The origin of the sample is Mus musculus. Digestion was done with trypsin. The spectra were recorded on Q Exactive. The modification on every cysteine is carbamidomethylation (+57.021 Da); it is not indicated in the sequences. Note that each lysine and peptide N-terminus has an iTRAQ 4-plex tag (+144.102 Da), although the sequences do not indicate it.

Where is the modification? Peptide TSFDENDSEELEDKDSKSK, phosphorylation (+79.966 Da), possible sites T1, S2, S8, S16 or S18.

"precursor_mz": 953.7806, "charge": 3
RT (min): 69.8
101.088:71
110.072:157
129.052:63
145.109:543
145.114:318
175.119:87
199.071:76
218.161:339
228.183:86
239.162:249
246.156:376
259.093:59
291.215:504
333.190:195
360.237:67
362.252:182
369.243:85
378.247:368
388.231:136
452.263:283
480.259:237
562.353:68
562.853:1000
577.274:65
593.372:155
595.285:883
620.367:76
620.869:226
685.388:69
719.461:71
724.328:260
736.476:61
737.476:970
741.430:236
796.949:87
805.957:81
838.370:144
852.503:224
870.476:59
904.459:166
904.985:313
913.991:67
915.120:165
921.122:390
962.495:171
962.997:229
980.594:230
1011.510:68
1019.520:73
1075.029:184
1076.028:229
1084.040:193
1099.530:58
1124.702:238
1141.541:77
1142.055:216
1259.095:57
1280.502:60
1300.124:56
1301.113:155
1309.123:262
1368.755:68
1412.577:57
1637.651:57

S8 bears the modification, and the peptide is TSFDENDS(+79.97)EELEDKDSKSK. A modification at S8 accounts for b3+ at 480.259, b4+ at 595.285 and b5+ at 724.328, whereas one at S2 does not. The site that agrees with b1+ at 246.156, b4+ at 595.285 and b5+ at 724.328 is S8 and not T1. On the basis of y6++ at 562.853, y4+ at 737.476 and y6+ at 1124.702, the site that fits is S8, not S16.

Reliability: 0.99
Fragment ions: 291.22 = y1+, 378.25 = y2+, 737.48 = y4+, 369.24 = y4++, 852.50 = y5+, 1124.70 = y6+, 562.85 = y6++, 620.37 = y7++, 741.43 = y9++, 805.96 = y10++, 870.48 = y11++, 246.16 = b1+, 333.19 = b2+, 480.26 = b3+, 595.29 = b4+, 724.33 = b5+, 838.37 = b6+, 360.24 = y2-H2O+, 719.46 = y4-H2O+, 796.95 = y10-H2O++, 904.99 = y12-H3PO4++, 962.50 = y13-H3PO4++, 1019.52 = y14-H3PO4++, 1084.04 = y15-H3PO4++, 577.27 = b4-H2O+, 1280.50 = b10-H3PO4+, 1637.65 = b13-H3PO4+, 218.16 = a1+, 452.26 = a3+, 921.12 = precursor-H3PO4+++, 259.09 = internal-EE, 388.23 = internal-DK, 145.11 = cleaved tag, 963.00 = y13-H3PO4++ isotope